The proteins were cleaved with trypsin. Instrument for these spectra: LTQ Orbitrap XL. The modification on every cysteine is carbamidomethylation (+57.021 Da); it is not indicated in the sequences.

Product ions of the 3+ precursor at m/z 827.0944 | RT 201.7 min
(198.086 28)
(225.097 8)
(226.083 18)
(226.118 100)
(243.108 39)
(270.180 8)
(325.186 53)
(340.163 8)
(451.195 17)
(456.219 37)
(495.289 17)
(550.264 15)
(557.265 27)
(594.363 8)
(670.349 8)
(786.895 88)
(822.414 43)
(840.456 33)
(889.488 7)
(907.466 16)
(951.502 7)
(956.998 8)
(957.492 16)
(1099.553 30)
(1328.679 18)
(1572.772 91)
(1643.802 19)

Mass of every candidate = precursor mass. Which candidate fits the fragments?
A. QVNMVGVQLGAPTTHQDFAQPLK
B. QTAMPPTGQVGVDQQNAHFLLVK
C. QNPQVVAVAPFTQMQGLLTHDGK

Option C.

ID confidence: firm, 99%
Peak identities: [(226.118, "PQ internal"), (1572.772, "y_14"), (786.895, "y_14²⁺"), (325.186, "PQV internal"), (822.414, "y_15²⁺"), (243.108, "b_2"), (456.219, "y_4"), (840.456, "y_8"), (1099.553, "y_10"), (557.265, "y_5"), (1643.802, "y_15"), (226.083, "b_2-NH3"), (451.195, "b_4-NH3"), (495.289, "PQVVA internal"), (907.466, "y_17²⁺"), (957.492, "y_18²⁺ 13C"), (550.264, "b_5-NH3"), (270.180, "VVA internal"), (594.363, "PQVVAV internal"), (225.097, "b_2-H2O"), (670.349, "y_6"), (340.163, "b_3"), (956.998, "y_18²⁺"), (889.488, "b_9-H2O")]